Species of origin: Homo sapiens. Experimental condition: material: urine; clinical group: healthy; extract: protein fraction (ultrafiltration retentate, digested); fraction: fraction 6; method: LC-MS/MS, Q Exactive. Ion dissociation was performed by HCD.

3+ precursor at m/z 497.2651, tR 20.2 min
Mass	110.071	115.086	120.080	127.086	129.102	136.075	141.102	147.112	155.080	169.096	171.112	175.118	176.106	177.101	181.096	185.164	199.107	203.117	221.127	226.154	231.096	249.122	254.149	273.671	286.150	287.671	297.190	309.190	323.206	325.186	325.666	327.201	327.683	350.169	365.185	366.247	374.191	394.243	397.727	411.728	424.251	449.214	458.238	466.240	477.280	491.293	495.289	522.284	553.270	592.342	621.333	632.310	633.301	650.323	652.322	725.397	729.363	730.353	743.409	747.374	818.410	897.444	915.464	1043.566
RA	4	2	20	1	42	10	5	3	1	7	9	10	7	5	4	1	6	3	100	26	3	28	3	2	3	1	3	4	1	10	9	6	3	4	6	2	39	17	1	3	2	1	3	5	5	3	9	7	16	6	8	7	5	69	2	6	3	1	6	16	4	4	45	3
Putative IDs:
1. TFTPKPAPPSYQR (confidence 0.99)
Modifications: none | Formula: C69H104N18O19 | Precursor mass error: +0.6 ppm | Bond coverage: 10 of 12 | Species: Homo sapiens | Precursor neutral mass: 1488.773 Da | Order not shown by the fragments: T1-F2, Y11-Q12
Peak annotations: 120.08 [immonium F]; 136.08 [immonium Y]; 141.10 [PA-CO internal]; 169.10 [PA internal]; 171.11 [TP-CO internal]; 175.12 [y1]; 181.10 [TP-H2O internal]; 199.11 [TP internal]; 221.13 [a2]; 226.15 [PK internal]; 249.12 [b2]; 286.15 [y2-NH3]; 297.19 [KPA internal]; 309.19 [TPK-H2O internal]; 323.21 [PKP internal]; 325.67 [y5^2]; 327.20 [TPK internal]; 327.68 [b6-H2O^2]; 350.17 [b3]; 365.19 [y6-H2O^2]; 374.19 [y6^2]; 394.24 [PKPA internal]; 411.73 [b8-H2O^2]; 424.25 [TPKP internal]; 449.21 [y3-NH3]; 458.24 [y8^2]; 466.24 [y3]; 491.29 [PKPAP internal]; 522.28 [y9^2]; 553.27 [y4]; 621.33 [y11^2]; 632.31 [y5-H2O]; 633.30 [y5-NH3]; 650.32 [y5]; 725.40 [b7-H2O]; 729.36 [y6-H2O]; 730.35 [y6-NH3]; 743.41 [b7]; 747.37 [y6]; 818.41 [y7]; 915.46 [y8]; 1043.57 [y9]